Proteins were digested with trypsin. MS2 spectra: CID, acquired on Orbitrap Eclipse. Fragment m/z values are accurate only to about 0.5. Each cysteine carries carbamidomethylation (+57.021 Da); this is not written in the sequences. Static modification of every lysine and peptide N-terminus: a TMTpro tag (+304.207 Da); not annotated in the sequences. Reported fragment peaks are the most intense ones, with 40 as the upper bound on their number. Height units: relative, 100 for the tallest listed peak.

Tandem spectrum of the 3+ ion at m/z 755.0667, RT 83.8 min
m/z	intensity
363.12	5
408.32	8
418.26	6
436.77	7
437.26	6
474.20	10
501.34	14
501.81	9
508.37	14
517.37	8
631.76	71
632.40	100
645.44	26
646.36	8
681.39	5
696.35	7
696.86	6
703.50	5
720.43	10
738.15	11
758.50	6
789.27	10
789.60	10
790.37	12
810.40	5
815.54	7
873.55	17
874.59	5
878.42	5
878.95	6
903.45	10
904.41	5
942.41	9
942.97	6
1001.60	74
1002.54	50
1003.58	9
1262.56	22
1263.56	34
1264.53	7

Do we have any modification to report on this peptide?
No modification to report.

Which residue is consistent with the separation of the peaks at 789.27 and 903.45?
The gap is 114.18, which matches asparagine (N), residue mass 114.04.

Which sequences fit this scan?
IVQLGGEPDFNPDTLTSR [near certain, 99%]

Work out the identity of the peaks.
1001.60 b7 or b16 2+, 631.76 y11 2+, 645.44 b3, 1262.56 y11, 501.34 b7 2+, 738.15 b11 2+, 789.27 y7, 903.45 y8, 408.32 b5 2+, 517.37 b2, 646.36 b3 isotope, 815.54 b5, 436.77 b6 2+, 696.35 y12 2+, 418.26 b1, 758.50 b4, 904.41 y8 isotope, 363.12 y3

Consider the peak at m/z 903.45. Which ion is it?
m/z 903.45, ion y8, the last 8 residues (NPDTLTSR), charge 1+.